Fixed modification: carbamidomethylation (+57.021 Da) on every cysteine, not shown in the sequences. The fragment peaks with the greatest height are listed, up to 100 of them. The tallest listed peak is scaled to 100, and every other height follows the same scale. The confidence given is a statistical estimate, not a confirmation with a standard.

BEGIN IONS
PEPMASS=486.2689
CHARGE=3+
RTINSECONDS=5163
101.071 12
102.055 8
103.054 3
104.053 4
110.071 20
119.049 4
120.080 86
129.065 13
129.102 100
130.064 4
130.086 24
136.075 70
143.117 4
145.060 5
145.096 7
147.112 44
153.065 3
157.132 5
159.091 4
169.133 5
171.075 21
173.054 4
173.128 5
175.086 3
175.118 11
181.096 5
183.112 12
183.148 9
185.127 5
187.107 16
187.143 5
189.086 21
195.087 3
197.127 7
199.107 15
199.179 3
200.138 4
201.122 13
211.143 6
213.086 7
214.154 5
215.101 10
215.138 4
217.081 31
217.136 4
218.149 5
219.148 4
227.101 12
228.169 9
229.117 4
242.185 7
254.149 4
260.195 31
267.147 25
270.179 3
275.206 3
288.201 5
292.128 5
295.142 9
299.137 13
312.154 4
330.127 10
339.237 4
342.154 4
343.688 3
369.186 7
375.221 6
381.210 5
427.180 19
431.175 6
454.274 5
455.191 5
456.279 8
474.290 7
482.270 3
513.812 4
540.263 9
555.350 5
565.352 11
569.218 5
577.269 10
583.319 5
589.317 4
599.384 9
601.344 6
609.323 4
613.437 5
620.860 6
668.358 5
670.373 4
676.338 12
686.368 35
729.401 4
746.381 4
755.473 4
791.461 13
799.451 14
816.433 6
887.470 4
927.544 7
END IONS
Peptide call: TDVDVKLPDVDIK (prob. 0.99)
Calculated monoisotopic mass: 1455.7821 Da
Precursor error: +1.9 ppm
Share of listed intensity explained: 38%
Source protein: AHNAK nucleoprotein (AHNAK, A0A671VWS5)
Taxon: Sparus aurata
Precursor neutral mass: 1455.785 Da
Residues whose order the peaks leave open: T1-D2, V3-D4
What each peak is: 129.102 y1-H2O; 130.086 y1-NH3; 147.112 y1; 189.086 a2; 217.081 b2; 242.185 y2-H2O; 260.195 y2; 312.154 PDV internal; 330.127 DVD internal; 339.237 KLP internal; 343.688 y6++; 375.221 y3; 427.180 PDVD internal; 431.175 b4; 456.279 y4-H2O; 474.290 y4; 513.812 y9++; 540.263 PDVDI internal; 589.317 y5; 620.860 y11++; 668.358 y6-H2O; 686.368 y6; 799.451 y7; 927.544 y8

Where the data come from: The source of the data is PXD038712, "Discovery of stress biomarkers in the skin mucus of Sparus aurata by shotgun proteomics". Organism: Sparus aurata. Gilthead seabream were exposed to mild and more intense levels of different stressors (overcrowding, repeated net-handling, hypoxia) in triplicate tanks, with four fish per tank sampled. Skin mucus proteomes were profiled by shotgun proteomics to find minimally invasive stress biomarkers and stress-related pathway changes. The digesting enzyme was trypsin. Spectra from Q Exactive.